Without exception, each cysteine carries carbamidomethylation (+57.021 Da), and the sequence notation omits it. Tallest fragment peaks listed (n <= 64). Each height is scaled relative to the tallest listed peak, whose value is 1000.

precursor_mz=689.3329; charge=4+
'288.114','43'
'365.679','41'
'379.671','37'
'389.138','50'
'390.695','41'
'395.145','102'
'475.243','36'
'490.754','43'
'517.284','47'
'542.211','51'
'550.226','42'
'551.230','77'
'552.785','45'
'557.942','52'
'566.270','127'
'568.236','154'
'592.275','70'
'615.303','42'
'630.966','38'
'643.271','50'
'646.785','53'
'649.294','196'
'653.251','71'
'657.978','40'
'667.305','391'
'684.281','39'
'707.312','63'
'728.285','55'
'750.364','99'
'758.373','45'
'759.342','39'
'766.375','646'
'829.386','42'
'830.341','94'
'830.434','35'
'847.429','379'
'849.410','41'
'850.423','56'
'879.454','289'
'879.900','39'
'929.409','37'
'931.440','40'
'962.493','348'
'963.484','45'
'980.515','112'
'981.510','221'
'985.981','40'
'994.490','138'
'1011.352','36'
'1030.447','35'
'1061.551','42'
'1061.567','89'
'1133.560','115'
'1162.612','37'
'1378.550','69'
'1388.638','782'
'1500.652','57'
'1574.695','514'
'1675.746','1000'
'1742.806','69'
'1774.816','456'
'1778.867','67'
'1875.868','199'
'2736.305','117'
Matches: {"AEEHTVVLTVTGEPCHFPFQYHR": "secure"}
Molecular formula: C124H180N34O36S | Theoretical neutral mass: 2753.3020 Da | Precursor mass error: +0.2 ppm | Backbone bonds with an ion: 14 of 22 | Protein match: Coagulation factor XII (F12, P00748) | Residues: 33-55 | Neutral mass: 2753.302 Da | Residues whose order the peaks leave open: A1-T5, P14-C15, F19-Q20, Y21-R23
Marked peaks: 475.243 y3, 750.364 y5, 847.429 y6, 994.490 y7, 566.270 y8++, 1388.638 y10, 759.342 y11++, 1574.695 y12, 1675.746 y13, 1774.816 y14, 592.275 y14+++, 1875.868 y15, 568.236 b5, 667.305 b6, 766.375 b7, 879.454 b8, 980.515 b9, 490.754 b9++, 1500.652 y11-NH3, 985.981 y16-H2O++, 550.226 b5-H2O, 649.294 b6-H2O, 962.493 b9-H2O, 1061.567 b10-H2O, 1162.612 b11-H2O, 1742.806 b16-H2O

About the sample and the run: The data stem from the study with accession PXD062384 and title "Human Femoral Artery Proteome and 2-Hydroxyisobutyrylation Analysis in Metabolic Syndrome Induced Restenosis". Organism: Homo sapiens. The digestion used trypsin. Acquisition instrument: timsTOF Pro. Fragment m/z values are singly charged equivalents where a charge could be assigned, and as recorded otherwise.